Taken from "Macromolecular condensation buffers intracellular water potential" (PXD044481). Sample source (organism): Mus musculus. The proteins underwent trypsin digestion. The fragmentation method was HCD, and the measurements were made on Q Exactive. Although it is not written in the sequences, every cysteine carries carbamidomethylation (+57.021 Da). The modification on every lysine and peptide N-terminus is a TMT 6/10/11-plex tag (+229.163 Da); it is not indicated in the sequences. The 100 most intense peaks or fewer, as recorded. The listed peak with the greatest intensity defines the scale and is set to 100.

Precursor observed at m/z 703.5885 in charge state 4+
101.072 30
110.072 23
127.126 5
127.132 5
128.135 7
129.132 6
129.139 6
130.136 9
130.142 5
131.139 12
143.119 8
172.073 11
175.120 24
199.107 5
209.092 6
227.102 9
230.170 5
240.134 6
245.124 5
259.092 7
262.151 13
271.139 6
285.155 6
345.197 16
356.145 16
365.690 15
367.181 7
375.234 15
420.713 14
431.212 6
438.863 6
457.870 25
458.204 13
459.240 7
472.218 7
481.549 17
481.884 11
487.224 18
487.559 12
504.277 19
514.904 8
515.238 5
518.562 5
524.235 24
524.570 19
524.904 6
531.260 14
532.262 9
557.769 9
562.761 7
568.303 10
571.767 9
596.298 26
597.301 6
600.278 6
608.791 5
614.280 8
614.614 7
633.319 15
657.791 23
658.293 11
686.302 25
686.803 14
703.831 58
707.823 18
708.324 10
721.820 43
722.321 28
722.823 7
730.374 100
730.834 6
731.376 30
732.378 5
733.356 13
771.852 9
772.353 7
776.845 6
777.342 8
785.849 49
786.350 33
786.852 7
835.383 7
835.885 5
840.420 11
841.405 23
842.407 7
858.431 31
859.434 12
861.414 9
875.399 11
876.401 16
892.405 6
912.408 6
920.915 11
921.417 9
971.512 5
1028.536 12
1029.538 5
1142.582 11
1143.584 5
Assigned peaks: 175.12 (y1 +R); 262.15 (y2 +S); 375.23 (y3 +I); 504.28 (y4 +E); 633.32 (y5 +E); 730.37 (y6 +P); 365.69 (y6++); 858.43 (y7 +Q); 971.51 (y8 +I); 1028.54 (y9 +G); 1142.58 (y10 +N); 345.20 (b1 +D); 459.24 (b2 +N); 596.30 (b3 +H); 733.36 (b4 +H); 367.18 (b4++); 245.12 (b4+++); 861.41 (b5 +Q); 431.21 (b5++); 571.77 (b8++ +GSH); 600.28 (b9++ +G); 657.79 (b10++ +D); 438.86 (b10+++); 686.30 (b11++ +G); 457.87 (b11+++); 721.82 (b12++ +A); 481.55 (b12+++); 785.85 (b13++ +Q); 524.24 (b13+++); 835.38 (b14++ +V); 892.41 (b15++ +N); 920.92 (b16++ +G); 614.28 (b16+++); 840.42 (y7-H2O); 841.41 (y7-NH3); 420.71 (y7-H2O++); 562.76 (b8-H2O++); 776.85 (b13-H2O++); 777.34 (b13-NH3++); 912.41 (b16-NH3++); 568.30 (a3); 172.07 (NG internal); 199.11 (PE-CO internal); 209.09 (PE-H2O internal); 227.10 (PE internal); 259.09 (EE internal); 271.14 (VNG internal); 285.16 (NGI internal); 356.15 (PEE internal); 101.07 (Q immonium); 110.07 (H immonium); 230.17 (cleaved tag); 127.13 (tag reporter); 127.13 (tag reporter); 128.14 (tag reporter); 129.13 (tag reporter); 129.14 (tag reporter); 130.14 (tag reporter); 130.14 (tag reporter); 131.14 (tag reporter); 458.20 (b11+++ isotope); 481.88 (b12+++ isotope); 524.57 (b13+++ isotope); 524.90 (b13+++ 2nd isotope); 597.30 (b3 isotope); 614.61 (b16+++ isotope); 658.29 (b10++ isotope); 686.80 (b11++ isotope); 722.32 (b12++ isotope); 722.82 (b12++ 2nd isotope); 731.38 (y6 isotope); 732.38 (y6 2nd isotope); 786.35 (b13++ isotope); 786.85 (b13++ 2nd isotope); 835.89 (b14++ isotope); 842.41 (y7-NH3 isotope); 859.43 (y7 isotope); 921.42 (b16++ isotope); 1029.54 (y9 isotope); 1143.58 (y10 isotope)
Top candidate: DNHHQGSHGDGAQVNGIQPEEISR (very strong)
Modifications: only the fixed ones
Calculated mass: 2810.3283 Da
Precursor mass error: -1.2 ppm
Bonds covered: 21 of 23
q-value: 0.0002
Species: Mus musculus
Neutral mass: 2810.325 Da
Order taken from the database: G6-H8